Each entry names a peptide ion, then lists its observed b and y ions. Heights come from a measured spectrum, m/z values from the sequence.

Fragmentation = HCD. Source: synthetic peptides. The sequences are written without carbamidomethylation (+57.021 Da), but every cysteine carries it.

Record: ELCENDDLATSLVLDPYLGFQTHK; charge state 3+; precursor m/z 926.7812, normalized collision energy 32
147.113, 4 <y1+>;
243.134, 7 <b2+>;
284.172, 7 <y2+>;
385.219, 7 <y3+>;
403.165, 6 <b3+>;
497.261, 1 <y8++>;
513.278, 6 <y4+>;
532.207, 1 <b4+>;
545.788, 32 <y9++>;
603.301, 7 <y10++>;
659.843, 2 <y11++>;
660.346, 7 <y5+>;
709.377, 2 <y12++>;
717.368, 36 <y6+>;
761.277, 1 <b6+>;
809.435, 1 <y14++>;
830.452, 20 <y7+>;
859.959, 2 <y15++>;
876.304, 7 <b7+>;
895.478, 2 <y16++>;
989.388, 7 <b8+>;
993.515, 9 <y8+>;
1060.425, 5 <b9+>;
1090.568, 100 <y9+>;
1161.473, 1 <b10+>;
1188.589, 5 <y21++>;
1205.595, 33 <y10+>;
1318.679, 26 <y11+>;
1417.747, 13 <y12+>;
1530.832, 3 <y13+>;
1617.864, 4 <y14+>;
1718.911, 3 <y15+>

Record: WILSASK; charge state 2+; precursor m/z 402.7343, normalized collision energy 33
147.113, 32 <y1+>;
234.145, 59 <y2+>;
300.171, 11 <b2+>;
305.182, 35 <y3+>;
392.214, 68 <y4+>;
505.298, 100 <y5+>;
618.382, 60 <y6+>

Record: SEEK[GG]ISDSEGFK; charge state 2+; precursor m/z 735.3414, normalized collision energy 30
147.113, 9 <y1+>;
217.082, 25 <b2+>;
294.181, 6 <y2+>;
346.124, 8 <b3+>;
351.203, 16 <y3+>;
480.245, 4 <y4+>;
562.783, 15 <y9++>;
567.277, 19 <y5+>;
588.262, 19 <b4+>;
627.304, 13 <y10++>;
682.304, 14 <y6+>;
691.825, 1 <y11++>;
701.346, 13 <b5+>;
769.336, 100 <y7+>;
788.378, 2 <b6+>;
882.420, 75 <y8+>;
903.405, 3 <b7+>;
1119.480, 1 <b9+>;
1124.558, 14 <y9+>;
1253.601, 10 <y10+>